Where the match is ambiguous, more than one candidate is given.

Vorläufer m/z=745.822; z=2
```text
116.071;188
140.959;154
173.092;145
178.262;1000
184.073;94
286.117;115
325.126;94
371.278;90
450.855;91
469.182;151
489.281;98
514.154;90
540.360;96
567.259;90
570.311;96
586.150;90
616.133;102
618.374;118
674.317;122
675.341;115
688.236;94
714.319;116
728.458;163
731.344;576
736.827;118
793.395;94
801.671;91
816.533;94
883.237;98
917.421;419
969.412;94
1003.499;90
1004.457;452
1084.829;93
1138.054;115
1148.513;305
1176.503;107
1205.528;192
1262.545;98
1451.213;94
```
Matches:
1. GGGGGGGSSWGGRSNSGP 99%
Modifications: none; Formula: C58H87N23O24; Intensity explained: 47%; Bond coverage: 9 of 17; From protein: Heterogeneous nuclear ribonucleoprotein A0 (HNRNPA0, Q13151); Order not fixed by the main ion series: G7-S8, G12-S16
Peak labels: y8 731.344 | y10 1004.457 | y9 917.421 | y12 1148.513 | y13 1205.528 | y1 116.071 | b8-H2O 469.182 | y2 173.092 | y7 674.317 | p-H2O++ 736.827 | y8-NH3 714.319 | b5 286.117 | y14 1262.545 | b6-H2O 325.126

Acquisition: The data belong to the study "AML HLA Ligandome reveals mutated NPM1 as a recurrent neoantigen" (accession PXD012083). Sample organism: Homo sapiens. The sample: clinical group: acute myeloid leukemia; extract: HLA-bound peptides (immunoprecipitation). Was there a digestion step? No, the peptides were measured without protease treatment. The technique used to fragment the peptides was HCD.